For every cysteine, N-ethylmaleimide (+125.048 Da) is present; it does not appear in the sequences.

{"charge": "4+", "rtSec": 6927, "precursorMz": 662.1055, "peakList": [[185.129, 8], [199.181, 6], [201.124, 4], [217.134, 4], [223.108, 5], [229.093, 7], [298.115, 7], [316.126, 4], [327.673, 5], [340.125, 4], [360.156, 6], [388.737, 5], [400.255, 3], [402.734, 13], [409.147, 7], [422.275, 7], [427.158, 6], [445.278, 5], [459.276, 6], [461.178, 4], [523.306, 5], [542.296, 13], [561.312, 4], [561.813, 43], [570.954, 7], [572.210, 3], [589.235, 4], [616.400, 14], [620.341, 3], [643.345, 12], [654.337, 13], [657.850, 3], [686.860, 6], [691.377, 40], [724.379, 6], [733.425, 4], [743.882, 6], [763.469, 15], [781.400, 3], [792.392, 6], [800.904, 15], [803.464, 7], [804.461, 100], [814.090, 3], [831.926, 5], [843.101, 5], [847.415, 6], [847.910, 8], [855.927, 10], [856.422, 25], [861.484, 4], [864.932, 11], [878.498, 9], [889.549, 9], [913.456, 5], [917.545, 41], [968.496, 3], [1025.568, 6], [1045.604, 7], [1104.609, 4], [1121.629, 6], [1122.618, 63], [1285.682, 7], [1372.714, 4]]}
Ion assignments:
y5+: 616.400
y6+: 763.469
y7+: 878.498
y8+: 1025.568
y9+: 1122.618
y9++: 561.813
y10+: 1285.682
y10++: 643.345
y11+: 1372.714
y11++: 686.860
y12++: 743.882
y13++: 800.904
y14++: 864.932
b2+: 185.129
b4+: 422.275
b7+: 691.377
b8+: 804.461
b8++: 402.734
b9+: 917.545
b9++: 459.276
b10+: 1045.604
b10++: 523.306
y9-H2O+: 1104.609
y13-NH3++: 792.392
y14-H2O++: 855.927
y14-NH3++: 856.422
a9+: 889.549
parent-NH3++++: 657.850
internal NN: 229.093
internal NNS-H2O: 298.115
internal NNS: 316.126
internal PFD: 360.156
Assignment: ALAR(+10)PGDLIQNNSYPFDFPK(+8)VEK(+8), 99%
PTMs: a heavy SILAC label on R4, a heavy SILAC label on K20 and a heavy SILAC label on K23
Molecular formula: C102[13C]18H183N23[15N]8O35
Theoretical neutral mass: 2644.3860 Da
Explained intensity: 75%
Bonds covered: 14 of 22
Protein match: Vacuolar protein sorting-associated protein 26 (Vps26, Q9W552)
Residues: 91-113
Organism: Drosophila melanogaster
Residues whose order the peaks leave open: A1-L2, A3-R4, P5-D7, P19-K23

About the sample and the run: The sample was prepared from Drosophila melanogaster. S2R+ cells depleted by dsRNA over 6 days, MG132 for 6 h before RIPA lysis; SILAC heavy/light lysates mixed 1:1, in-gel trypsin digestion, C18 StageTips; LC-MS/MS on Q Exactive Plus, MaxQuant quantification. Sample conditions: strain: S2R+; material: cells; silac mix: Hakai knockdown (heavy) vs lacZ control knockdown (light), forward. Enzyme: trypsin. Recorded with HCD fragmentation (instrument: Q Exactive Plus).